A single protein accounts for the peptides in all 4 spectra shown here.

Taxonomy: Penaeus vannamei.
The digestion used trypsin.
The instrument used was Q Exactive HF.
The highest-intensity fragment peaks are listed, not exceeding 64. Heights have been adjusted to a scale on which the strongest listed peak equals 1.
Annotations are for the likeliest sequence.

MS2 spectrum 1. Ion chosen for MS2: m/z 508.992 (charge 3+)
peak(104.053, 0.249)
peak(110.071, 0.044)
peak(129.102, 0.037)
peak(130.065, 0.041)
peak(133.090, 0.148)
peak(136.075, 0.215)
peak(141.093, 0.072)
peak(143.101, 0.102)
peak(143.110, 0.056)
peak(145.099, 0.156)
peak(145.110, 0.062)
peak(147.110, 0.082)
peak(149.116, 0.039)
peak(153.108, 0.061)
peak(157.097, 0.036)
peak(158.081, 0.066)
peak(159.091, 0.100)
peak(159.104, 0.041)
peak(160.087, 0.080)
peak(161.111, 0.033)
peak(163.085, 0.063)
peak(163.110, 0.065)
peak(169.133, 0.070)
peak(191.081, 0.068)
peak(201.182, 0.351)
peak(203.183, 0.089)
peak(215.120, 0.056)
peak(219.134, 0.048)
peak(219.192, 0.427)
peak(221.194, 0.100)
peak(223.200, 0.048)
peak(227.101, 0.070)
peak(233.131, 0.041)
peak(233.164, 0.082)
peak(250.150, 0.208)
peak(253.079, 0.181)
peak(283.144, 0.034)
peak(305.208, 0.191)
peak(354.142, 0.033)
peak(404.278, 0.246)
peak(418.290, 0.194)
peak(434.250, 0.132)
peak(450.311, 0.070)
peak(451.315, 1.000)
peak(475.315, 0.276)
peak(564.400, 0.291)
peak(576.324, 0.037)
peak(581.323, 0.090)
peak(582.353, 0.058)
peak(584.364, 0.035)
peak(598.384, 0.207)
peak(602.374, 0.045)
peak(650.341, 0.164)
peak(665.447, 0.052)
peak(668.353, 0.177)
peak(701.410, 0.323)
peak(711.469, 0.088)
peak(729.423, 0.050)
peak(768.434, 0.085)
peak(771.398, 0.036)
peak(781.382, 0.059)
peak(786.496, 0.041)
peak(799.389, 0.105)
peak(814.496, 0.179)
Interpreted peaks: 451.315 -> y1, 701.410 -> b4, 564.400 -> y2, 475.315 -> b2, 404.278 -> b1, 814.496 -> b5, 711.469 -> y3, 786.496 -> a5
Proposed peptides:
1. (itraq8)-VAPELFLK(itraq8) - confident

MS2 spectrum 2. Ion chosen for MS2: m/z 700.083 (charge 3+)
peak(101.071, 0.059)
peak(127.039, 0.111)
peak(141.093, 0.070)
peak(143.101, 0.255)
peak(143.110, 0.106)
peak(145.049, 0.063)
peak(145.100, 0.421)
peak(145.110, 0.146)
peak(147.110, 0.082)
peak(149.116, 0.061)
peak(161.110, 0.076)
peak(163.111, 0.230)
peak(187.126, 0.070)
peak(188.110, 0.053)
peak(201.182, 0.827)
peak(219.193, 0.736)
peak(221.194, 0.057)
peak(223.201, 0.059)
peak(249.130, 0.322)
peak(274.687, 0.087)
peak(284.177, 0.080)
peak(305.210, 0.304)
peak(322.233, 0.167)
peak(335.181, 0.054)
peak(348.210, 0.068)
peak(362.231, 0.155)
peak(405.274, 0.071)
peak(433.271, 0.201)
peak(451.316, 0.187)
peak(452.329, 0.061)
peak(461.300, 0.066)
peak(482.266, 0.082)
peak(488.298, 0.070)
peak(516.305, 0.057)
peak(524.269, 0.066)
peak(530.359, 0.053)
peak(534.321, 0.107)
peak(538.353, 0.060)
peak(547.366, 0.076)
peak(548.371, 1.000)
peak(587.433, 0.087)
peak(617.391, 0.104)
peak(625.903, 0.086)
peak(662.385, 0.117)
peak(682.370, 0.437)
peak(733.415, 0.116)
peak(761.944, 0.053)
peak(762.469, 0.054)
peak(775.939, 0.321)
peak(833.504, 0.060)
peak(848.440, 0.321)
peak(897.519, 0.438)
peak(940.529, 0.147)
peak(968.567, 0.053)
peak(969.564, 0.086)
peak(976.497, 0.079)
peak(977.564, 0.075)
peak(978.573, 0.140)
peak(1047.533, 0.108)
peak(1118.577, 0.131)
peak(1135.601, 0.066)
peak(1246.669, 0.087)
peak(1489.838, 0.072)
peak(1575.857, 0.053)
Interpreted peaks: 548.371 -> y2, 848.440 -> b6, 775.939 -> b10^2, 305.210 -> whole tag, 433.271 -> b2, 451.316 -> y1, 362.231 -> b1, 1118.577 -> b9, 662.385 -> b4, 733.415 -> b5, 1047.533 -> b8, 534.321 -> b3, 617.391 -> y6-NH3^2, 274.687 -> y2^2, 625.903 -> y6^2, 976.497 -> b7, 405.274 -> a2, 833.504 -> y10^2, 101.071 -> Imm-Q, 516.305 -> b3-H2O, 530.359 -> y2-H2O
Proposed peptides:
1. (itraq8)-GATQADQAAK(itraq8)PK(itraq8) - confident

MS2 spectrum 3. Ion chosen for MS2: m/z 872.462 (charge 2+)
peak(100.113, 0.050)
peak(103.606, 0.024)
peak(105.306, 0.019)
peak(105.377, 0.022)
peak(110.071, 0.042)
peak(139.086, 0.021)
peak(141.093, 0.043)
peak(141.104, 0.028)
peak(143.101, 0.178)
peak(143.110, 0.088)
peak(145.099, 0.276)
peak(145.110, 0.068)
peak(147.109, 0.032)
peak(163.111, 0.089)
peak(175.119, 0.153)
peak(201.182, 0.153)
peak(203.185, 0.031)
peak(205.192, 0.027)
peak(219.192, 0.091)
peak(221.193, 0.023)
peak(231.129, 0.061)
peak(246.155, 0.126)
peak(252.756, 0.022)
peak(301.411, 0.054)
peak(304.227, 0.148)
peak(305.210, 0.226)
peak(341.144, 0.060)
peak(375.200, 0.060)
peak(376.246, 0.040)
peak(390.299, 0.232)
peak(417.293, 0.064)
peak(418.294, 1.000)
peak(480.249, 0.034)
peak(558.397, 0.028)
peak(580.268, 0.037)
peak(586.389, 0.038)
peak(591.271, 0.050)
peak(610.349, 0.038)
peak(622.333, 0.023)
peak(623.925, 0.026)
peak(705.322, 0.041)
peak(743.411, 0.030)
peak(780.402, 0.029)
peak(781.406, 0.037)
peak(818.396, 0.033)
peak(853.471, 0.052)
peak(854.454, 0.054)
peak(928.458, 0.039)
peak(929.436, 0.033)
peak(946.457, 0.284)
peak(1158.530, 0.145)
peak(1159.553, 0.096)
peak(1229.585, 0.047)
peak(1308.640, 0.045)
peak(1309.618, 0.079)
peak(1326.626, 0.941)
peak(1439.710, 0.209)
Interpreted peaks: 418.294 -> b1, 1326.626 -> y12, 946.457 -> y8, 390.299 -> a1, 305.210 -> whole tag, 175.119 -> y1, 1158.530 -> y10, 246.155 -> y2, 1309.618 -> y12-NH3, 375.200 -> y3, 341.144 -> int. PDQ, 591.271 -> y5, 1229.585 -> y11, 1308.640 -> y12-H2O, 705.322 -> y6, 928.458 -> y8-H2O, 586.389 -> b3, 929.436 -> y8-NH3, 818.396 -> y7, 558.397 -> a3
Proposed peptides:
1. (itraq8)-LPAPDQLNSEEAR - confident

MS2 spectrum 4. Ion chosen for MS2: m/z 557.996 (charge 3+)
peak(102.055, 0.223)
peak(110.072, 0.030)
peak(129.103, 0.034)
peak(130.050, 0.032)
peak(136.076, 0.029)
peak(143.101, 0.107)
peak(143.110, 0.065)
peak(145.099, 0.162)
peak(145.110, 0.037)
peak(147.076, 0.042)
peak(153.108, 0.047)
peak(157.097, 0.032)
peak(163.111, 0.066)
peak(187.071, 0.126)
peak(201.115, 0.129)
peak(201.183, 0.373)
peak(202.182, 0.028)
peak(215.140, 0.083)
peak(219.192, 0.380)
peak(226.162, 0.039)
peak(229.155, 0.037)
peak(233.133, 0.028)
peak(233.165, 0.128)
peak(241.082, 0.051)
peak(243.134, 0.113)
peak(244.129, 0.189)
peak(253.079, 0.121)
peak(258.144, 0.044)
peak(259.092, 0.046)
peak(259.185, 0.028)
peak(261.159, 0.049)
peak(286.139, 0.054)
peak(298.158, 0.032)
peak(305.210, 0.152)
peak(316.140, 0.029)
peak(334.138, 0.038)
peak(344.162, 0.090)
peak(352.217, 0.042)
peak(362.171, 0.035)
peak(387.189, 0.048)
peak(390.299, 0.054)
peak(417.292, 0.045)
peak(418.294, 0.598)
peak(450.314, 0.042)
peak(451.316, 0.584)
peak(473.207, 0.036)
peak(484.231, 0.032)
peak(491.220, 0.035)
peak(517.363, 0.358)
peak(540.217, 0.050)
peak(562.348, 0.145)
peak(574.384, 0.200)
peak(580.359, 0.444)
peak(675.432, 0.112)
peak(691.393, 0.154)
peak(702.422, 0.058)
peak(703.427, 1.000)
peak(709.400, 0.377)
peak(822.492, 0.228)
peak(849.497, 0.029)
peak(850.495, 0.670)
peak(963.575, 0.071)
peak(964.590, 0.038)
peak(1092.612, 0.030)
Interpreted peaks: 703.427 -> b4, 850.495 -> b5, 418.294 -> b1, 451.316 -> y1, 580.359 -> y2, 709.400 -> y3, 517.363 -> b2, 822.492 -> y4, 102.055 -> Imm-E, 574.384 -> b3, 691.393 -> y3-H2O, 305.210 -> whole tag, 562.348 -> y2-H2O, 233.165 -> int. FL-CO, 187.071 -> int. GE, 243.134 -> int. LE, 675.432 -> a4, 215.140 -> int. LE-CO, 963.575 -> b6, 286.139 -> int. VGE, 390.299 -> a1, 241.082 -> int. EE-H2O, 261.159 -> int. FL, 259.092 -> int. EE, 226.162 -> y1^2, 334.138 -> int. GEF, 129.103 -> int. VG-CO, 157.097 -> int. VG, 1092.612 -> b7
Proposed peptides:
1. (itraq8)-LVGEFLEEK(itraq8) - confident

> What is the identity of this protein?
Lysine--tRNA ligase (C7M84_017524, A0A3R7QE51).

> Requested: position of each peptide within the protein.
GATQADQAAKPK (67-78), VAPELFLK (311-318), LPAPDQLNSEEAR (421-433), LVGEFLEEK (460-468).

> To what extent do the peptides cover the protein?
They account for 42 of the protein's 607 residues (7%).